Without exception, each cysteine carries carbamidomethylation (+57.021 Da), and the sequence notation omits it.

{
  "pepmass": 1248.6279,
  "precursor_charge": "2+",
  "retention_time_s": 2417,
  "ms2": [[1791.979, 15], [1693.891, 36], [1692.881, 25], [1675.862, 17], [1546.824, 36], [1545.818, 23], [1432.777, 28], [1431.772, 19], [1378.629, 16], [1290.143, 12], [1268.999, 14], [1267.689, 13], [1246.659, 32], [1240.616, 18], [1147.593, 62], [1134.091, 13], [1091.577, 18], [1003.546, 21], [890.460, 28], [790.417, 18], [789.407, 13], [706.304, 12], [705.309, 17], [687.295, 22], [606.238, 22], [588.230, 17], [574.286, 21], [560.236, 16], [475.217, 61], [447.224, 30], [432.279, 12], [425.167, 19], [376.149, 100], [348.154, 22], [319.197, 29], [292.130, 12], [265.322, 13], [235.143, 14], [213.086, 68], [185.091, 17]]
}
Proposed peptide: ETPDYVVFNGKVGSLTNGGELTAK
P(correct): 99%
Elemental formula: C110H174N28O38
Monoisotopic mass: 2495.2544 Da
Precursor mass error: -5.3 ppm
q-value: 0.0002
Protein match: Copper-containing nitrite reductase (Fjoh_2418, A5FH74)
Protein positions: 221-244
Organism: Flavobacterium johnsoniae
Order taken from the database: E1-Y5, G10-K11, G13-S14, N17-E20, T22-K24
Assignments: 319.197 y3, 432.279 y4, 789.407 y8, 890.460 y9, 1003.546 y10, 1147.593 y12, 1246.659 y13, 1431.772 y15, 1545.818 y16, 1692.881 y17, 606.238 b5, 705.309 b6, 1675.862 y17-NH3, 213.086 b2-H2O, 425.167 b4-H2O, 588.230 b5-H2O, 687.295 b6-H2O, 376.149 int PDY, 475.217 int PDYV, 574.286 int PDYVV, 1432.777 y15 13C, 1546.824 y16 13C, 1693.891 y17 13C

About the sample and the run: The sample was prepared from Flavobacterium johnsoniae UW101. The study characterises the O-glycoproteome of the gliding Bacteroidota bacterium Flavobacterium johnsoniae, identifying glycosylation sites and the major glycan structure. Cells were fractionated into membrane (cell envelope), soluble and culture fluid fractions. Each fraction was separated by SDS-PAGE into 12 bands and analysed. Sample conditions: strain: UW101; extract: SDS-PAGE gel bands, trypsin digest. Digestion protease: trypsin. Instrument: Orbitrap Fusion Lumos.